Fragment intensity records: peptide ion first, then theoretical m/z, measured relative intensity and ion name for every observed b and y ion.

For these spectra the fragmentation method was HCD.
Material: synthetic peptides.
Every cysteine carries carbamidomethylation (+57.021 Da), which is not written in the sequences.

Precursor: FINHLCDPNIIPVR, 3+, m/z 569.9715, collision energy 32
175.119	13	y1
186.124	7	y3^2
242.666	2	y4^2
261.160	2	b2
274.187	2	y2
371.240	100	y3
393.192	1	b6^2
404.756	8	y7^2
450.705	6	b7^2
484.324	47	y4
499.232	4	b8^2
512.262	6	b4
556.253	6	b9^2
597.408	24	y5
612.795	4	b10^2
625.346	10	b5
711.451	12	y6
724.377	1	y12^2
785.376	8	b6
808.504	8	y7
900.403	42	b7
923.531	1	y8
997.456	1	b8
1111.499	23	b9
1224.583	5	b10

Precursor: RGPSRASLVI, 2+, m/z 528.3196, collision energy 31
214.130	7	b2
231.170	31	y2
277.662	28	b5^2
313.180	7	b6^2
356.696	17	b7^2
398.215	3	b4
413.238	40	b8^2
421.758	2	y8^2
462.772	100	b9^2
554.316	3	b5
658.425	2	y6
825.469	2	b8
842.509	23	y8
899.531	65	y9

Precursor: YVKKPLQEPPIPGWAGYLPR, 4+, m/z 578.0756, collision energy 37
175.119	9	y1
263.139	12	b2
272.172	23	y2
385.256	17	y3
391.234	2	b3
493.787	5	b8^2
508.769	5	y9^2
542.313	20	b9^2
548.319	16	y4
590.840	7	b10^2
605.341	100	y5
647.382	14	b11^2
662.364	2	y12^2
676.378	70	y6
724.419	13	b13^2
857.524	2	b7
862.457	8	y7
919.478	19	y8
986.567	6	b8
1016.531	10	y9
1293.757	4	b11

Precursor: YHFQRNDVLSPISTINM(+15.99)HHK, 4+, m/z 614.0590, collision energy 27
147.113	12	y1
284.172	15	y2
301.130	82	b2
341.658	7	y5^2
366.682	3	b5^2
398.200	7	y6^2
398.541	3	y10^3
420.876	3	b10^3
421.231	6	y3
423.704	2	b6^2
448.198	8	b3
448.724	8	y7^2
453.226	4	b11^3
481.217	31	b7^2
492.240	12	y8^2
519.932	4	b13^3
530.752	31	b8^2
548.782	3	y9^2
568.266	5	y4
587.294	25	b9^2
597.308	31	y10^2
626.660	3	y16^3
630.810	65	b10^2
640.824	18	y11^2
669.346	12	y17^3
679.336	11	b11^2
682.309	42	y5
697.366	29	y12^2
718.369	100	y18^3
724.021	3	b18^3
735.878	18	b12^2
746.901	10	y13^2
764.055	6	y19^3
769.708	4	b19^3
779.394	8	b13^2
795.393	10	y6
829.918	6	b14^2
896.441	11	y7
983.473	26	y8
1060.496	4	b8
1096.557	2	y9
1173.580	4	b9
1193.609	2	y10
1260.612	5	b10

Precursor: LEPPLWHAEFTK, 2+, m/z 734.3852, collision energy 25
147.113	1	y1
243.134	4	b2
248.160	1	y2
395.229	1	y3
437.235	1	b7^2
437.239	1	b4
516.269	1	y8^2
564.795	2	y9^2
595.309	1	y5
613.322	100	y10^2
677.843	1	y11^2
732.367	1	y6
736.403	1	b6
918.447	1	y7
1031.531	1	y8
1128.584	3	y9
1225.636	5	y10